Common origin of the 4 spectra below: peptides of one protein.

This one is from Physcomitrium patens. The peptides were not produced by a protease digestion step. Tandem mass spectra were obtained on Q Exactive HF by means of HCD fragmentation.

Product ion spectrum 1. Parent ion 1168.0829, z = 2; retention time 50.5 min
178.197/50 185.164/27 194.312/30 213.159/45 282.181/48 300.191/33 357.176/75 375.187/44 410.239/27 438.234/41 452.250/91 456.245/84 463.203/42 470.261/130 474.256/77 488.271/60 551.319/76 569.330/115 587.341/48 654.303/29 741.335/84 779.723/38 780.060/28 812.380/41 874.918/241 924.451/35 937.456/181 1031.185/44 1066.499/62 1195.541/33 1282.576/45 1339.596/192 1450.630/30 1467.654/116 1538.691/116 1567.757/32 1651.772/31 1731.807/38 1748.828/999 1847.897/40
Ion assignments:
ion	m/z
y5	654.303
y6	741.335
y8	937.456
y9	1066.499
y10	1195.541
y11	1282.576
y12	1339.596
y13	1467.654
y14	1538.691
y15	1651.772
y16	1748.828
y16^2+	874.918
y17	1847.897
y17^2+	924.451
b2	213.159
b3	300.191
b5	488.271
b6	587.341
y13-NH3	1450.630
y16-NH3	1731.807
b3-H2O	282.181
b5-H2O	470.261
b6-H2O	569.330
a2	185.164
SSTV internal	375.187
PLAQ internal	410.239
Sequences that fit:
1) VISSTVPLAQGSEEPVSNRMAY (confidence 99%)

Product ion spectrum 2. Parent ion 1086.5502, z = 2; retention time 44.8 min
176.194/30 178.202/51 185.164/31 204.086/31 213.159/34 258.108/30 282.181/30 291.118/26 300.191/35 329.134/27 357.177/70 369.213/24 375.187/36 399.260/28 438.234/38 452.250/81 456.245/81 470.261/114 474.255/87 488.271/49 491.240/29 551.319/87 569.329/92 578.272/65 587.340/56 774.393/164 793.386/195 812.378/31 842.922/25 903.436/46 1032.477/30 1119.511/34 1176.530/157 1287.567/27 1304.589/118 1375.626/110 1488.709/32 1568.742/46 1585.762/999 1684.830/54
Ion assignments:
ion	m/z
y4	491.240
y5	578.272
y7	774.393
y8	903.436
y9	1032.477
y10	1119.511
y11	1176.530
y12	1304.589
y13	1375.626
y14	1488.709
y15	1585.762
y15^2+	793.386
y16	1684.830
y16^2+	842.922
b2	213.159
b3	300.191
b5	488.271
b6	587.340
y12-NH3	1287.567
y15-NH3	1568.742
b3-H2O	282.181
b4-H2O	369.213
b5-H2O	470.261
b6-H2O	569.329
a2	185.164
SSTV internal	375.187
Sequences that fit:
1) VISSTVPLAQGSEEPVSNRMA (confidence 99%)

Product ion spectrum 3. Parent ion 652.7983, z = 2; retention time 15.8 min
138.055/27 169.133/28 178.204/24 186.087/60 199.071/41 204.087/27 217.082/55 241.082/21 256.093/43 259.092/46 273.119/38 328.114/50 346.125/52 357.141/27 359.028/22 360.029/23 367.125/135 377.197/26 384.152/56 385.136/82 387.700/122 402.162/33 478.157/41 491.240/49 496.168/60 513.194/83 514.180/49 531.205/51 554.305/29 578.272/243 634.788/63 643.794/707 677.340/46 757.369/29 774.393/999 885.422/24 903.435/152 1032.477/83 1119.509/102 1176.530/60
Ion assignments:
ion	m/z
y3	377.197
y4	491.240
y5	578.272
y6	677.340
y7	774.393
y7^2+	387.700
y8	903.435
y9	1032.477
y10	1119.509
y11	1176.530
b2	186.087
b3	273.119
b4	402.162
b5	531.205
y7-NH3	757.369
y8-H2O	885.422
b3-NH3	256.093
b4-H2O	384.152
b4-NH3	385.136
b5-H2O	513.194
b5-NH3	514.180
precursor-H2O^2+	643.794
SE-H2O internal	199.071
SE internal	217.082
EE-H2O internal	241.082
EE internal	259.092
SEE-H2O internal	328.114
SEE internal	346.125
PVSNR internal	554.305
Sequences that fit:
1) QGSEEPVSNRMA (confidence 99%)

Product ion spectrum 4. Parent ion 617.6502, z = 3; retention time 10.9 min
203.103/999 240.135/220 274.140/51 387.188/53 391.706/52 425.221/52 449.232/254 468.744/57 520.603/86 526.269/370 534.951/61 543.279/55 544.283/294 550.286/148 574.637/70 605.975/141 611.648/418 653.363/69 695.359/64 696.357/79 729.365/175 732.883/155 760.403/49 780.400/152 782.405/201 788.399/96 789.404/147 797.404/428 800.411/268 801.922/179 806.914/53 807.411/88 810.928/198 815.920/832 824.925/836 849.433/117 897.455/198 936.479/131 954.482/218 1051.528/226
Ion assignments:
ion	m/z
y2	203.103
y3	274.140
y7	729.365
y15^2+	732.883
y16^2+	797.404
y17^3+	574.637
b3	387.188
b7	800.411
b8	897.455
b8^2+	449.232
b9	954.482
b10	1051.528
b10^2+	526.269
b15^2+	789.404
b16^2+	824.925
y14-H2O^2+	695.359
y16-H2O^2+	788.399
b2-H2O	240.135
b6-H2O	653.363
b7-H2O	782.405
b7-H2O^2+	391.706
b9-H2O	936.479
b9-H2O^2+	468.744
b15-H2O^2+	780.400
b16-H2O^2+	815.920
precursor-H2O^3+	611.648
Sequences that fit:
1) EKEGKVEPGPAGRQNAPS (confidence 99%)

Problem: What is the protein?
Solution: Rubredoxin-like domain-containing protein (LOC112279162, A9RGA3).

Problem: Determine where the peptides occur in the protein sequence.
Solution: EKEGKVEPGPAGRQNAPS (53-70), VISSTVPLAQGSEEPVSNRMA (87-107), VISSTVPLAQGSEEPVSNRMAY (87-108), QGSEEPVSNRMA (96-107).

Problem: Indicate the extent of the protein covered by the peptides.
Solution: 40 out of 177 residues (23%).